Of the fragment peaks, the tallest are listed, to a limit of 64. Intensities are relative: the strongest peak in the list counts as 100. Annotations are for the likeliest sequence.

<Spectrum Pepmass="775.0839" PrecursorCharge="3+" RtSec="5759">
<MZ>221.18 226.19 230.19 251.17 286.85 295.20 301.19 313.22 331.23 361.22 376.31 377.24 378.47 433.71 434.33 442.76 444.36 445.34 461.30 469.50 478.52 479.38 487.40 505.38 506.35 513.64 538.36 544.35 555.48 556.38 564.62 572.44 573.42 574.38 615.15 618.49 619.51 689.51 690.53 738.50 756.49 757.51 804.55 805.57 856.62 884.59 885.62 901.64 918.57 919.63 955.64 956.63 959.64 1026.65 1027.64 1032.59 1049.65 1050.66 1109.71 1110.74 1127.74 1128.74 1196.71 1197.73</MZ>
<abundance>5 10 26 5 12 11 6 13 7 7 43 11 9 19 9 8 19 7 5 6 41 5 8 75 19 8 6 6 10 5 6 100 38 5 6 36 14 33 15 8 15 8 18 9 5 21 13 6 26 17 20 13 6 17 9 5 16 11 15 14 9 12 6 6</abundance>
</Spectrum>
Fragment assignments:
ion	m/z
y1+	376.31
y2+	505.38
y3+	618.49
y4+	689.51
y5+	804.55
y6+	918.57
y7+	1049.65
y8+	1196.71
b1+	331.23
b2+	444.36
b3+	572.44
b5+	756.49
b6+	884.59
b7+	955.64
b7++	478.52
b8+	1026.65
b9+	1127.74
b9++	564.62
y2-H2O+	487.40
y7-NH3+	1032.59
b5-H2O+	738.50
b9-H2O+	1109.71
a3+	544.35
a6+	856.62
b9-H2O++ or b3-NH3+	555.48
y1+ M+1	377.24
b2+ M+1	445.34
y2+ M+1	506.35
b3+ M+1	573.42
y3+ M+1	619.51
y4+ M+1	690.53
b5+ M+1	757.51
y5+ M+1	805.57
b6+ M+1	885.62
y6+ M+1	919.63
b7+ M+1	956.63
b8+ M+1	1027.64
y7+ M+1	1050.66
Possible sequences:
1) [TMT6plex]-TIQPSQAATFMNDAIEK[TMT6plex] (prob. 99%)
Modifications: a TMT 6/10/11-plex tag on the N-terminus and a TMT 6/10/11-plex tag on K17
Precursor error: +0.1 ppm
Intensity explained: 76%
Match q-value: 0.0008
From protein: U4/U6 small nuclear ribonucleoprotein Prp3 (PRPF3, O43395)
Residues: 186-202
Organism: Homo sapiens

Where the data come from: Biological source: Homo sapiens. Proteolytic enzyme: trypsin. Spectra were recorded on Orbitrap Fusion using HCD fragmentation. Fragment masses are of low resolution, good to about 0.5 m/z.